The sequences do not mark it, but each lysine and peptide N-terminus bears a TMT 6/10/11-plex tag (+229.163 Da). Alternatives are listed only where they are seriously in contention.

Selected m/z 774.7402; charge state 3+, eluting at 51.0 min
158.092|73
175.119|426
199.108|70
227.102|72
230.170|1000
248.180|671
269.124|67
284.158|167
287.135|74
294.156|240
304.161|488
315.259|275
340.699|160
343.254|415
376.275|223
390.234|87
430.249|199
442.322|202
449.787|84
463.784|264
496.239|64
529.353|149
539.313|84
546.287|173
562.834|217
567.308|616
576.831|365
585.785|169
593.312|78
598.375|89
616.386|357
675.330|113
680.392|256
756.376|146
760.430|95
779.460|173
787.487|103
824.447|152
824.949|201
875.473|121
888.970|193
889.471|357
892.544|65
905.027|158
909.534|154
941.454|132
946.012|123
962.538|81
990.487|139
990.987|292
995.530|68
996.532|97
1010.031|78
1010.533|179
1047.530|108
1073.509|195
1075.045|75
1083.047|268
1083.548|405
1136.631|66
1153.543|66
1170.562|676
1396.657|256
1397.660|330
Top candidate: IVSSPGRPEPPTAEELEER
ID confidence: 0.99
Mods: only the fixed ones
Formula: C97[13C]4H165N26[15N]O35
Monoisotopic mass: 2321.2066 Da
Precursor error: -3.4 ppm
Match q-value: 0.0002
Measured neutral mass: 2321.199 Da
What each peak is:
158.092,y1-NH3
175.119,y1
199.108,internal-PT
227.102,internal-PE
230.170,whole tag
287.135,y2-NH3
304.161,y2
315.259,a1
343.254,b1
442.322,b2
463.784,b7(2+)
496.239,internal-PPTAE
529.353,b3
546.287,y4
576.831,b9(2+)
585.785,y10(2+)
598.375,b4-H2O
616.386,b4
675.330,y5
824.447,b14(2+)
824.949,b14(2+) isotope
888.970,b15(2+)
889.471,b15(2+) isotope
909.534,b7-NH3
990.487,y18(2+)
990.987,y18(2+) isotope
1010.031,b17(2+)
1010.533,b17(2+) isotope
1073.509,y9
1153.543,y10-NH3
1170.562,y10
1396.657,y12
1397.660,y12 isotope

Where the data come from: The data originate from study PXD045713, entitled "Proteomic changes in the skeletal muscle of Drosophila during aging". Species sampled: Drosophila melanogaster. The sample: run type: fraction series; strain: w1118; material: thorax (skeletal muscle), male; mixed conditions: age 1 week and 8 weeks; fraction: 9. Digestion was done with trypsin. Instrument: Orbitrap Fusion; fragmentation: HCD.